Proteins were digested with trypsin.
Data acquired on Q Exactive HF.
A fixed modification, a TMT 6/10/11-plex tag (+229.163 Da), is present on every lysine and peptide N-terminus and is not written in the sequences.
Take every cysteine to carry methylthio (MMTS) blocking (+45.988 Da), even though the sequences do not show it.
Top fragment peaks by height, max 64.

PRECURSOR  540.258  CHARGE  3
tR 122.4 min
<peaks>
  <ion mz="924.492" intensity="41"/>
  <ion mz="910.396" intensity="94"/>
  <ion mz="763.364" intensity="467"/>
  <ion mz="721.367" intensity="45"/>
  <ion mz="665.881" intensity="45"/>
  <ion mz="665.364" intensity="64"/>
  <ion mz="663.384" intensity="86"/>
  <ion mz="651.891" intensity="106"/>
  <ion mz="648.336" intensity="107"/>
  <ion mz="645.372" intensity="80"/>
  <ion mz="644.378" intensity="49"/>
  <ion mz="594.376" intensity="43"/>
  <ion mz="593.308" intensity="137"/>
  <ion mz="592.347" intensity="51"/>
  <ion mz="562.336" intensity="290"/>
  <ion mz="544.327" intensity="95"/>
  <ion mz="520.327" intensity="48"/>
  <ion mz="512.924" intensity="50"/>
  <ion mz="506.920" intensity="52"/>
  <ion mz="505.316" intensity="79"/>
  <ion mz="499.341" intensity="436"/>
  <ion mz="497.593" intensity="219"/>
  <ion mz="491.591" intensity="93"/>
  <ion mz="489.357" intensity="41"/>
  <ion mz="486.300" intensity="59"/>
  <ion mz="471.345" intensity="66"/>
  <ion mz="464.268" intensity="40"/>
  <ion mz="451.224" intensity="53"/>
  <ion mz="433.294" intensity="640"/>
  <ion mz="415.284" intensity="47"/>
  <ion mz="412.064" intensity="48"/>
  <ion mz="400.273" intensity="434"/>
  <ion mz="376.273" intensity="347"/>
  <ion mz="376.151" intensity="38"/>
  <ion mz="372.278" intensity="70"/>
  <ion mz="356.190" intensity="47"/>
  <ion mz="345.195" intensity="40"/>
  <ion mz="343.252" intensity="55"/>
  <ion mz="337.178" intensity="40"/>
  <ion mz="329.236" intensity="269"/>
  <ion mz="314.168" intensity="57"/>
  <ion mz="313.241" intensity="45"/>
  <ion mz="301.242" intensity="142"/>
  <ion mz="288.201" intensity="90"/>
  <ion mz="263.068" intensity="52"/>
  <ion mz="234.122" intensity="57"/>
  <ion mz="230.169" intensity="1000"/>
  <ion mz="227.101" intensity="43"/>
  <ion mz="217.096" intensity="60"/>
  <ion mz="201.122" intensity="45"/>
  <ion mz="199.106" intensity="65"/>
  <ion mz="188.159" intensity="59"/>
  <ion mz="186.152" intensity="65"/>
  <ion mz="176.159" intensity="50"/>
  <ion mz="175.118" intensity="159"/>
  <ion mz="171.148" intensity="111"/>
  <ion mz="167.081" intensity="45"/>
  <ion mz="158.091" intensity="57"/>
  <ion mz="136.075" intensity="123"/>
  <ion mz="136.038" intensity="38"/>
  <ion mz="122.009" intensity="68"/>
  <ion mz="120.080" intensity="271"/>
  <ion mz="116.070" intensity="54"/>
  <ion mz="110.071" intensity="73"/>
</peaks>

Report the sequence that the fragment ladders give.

Precursor record: m/z 540.258 | charge 3+ | neutral mass 1617.752 Da.

y ions: C-terminus first, starting mass water plus a proton (19.018):
y1 376.273: +357.255 = K(+229.16)
y2 433.294: +57.021 = G
y3 562.336: +129.042 = E
From the last y ion to the whole peptide (MH+): 1056.42 = a stretch that the mass alone does not identify

Start at 1.007 (a proton) and follow the b series from the N-terminus:
b1 329.236: +328.229 = V with the terminal +229.16
b2 400.273: +71.037 = A
b3 499.341: +99.068 = V
b4 648.336: +148.995 = C(+45.99)
b5 763.364: +115.028 = D
b6 910.396: +147.032 = M(+15.99)

Joining the ladders at b 910.396 and y 562.336: 147.03 = M(+15.99)

The spectrum is assigned to VAVCDM(ox)M(ox)EGK, calculated mass 1617.764 Da.

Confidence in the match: near certain, 99%
What each peak is: intact tag at 230.169; internal DM(ox) at 263.068; a1 at 301.242; b1 at 329.236; a2 at 372.278; y1 at 376.273; b2 at 400.273; internal CDM(ox) at 412.064; y2-H2O at 415.284; y2 at 433.294; a3 at 471.345; b3 at 499.341; y3-H2O at 544.327; y3 at 562.336; y4-CH4SO at 645.372; b4 at 648.336; b5 at 763.364; b6 at 910.396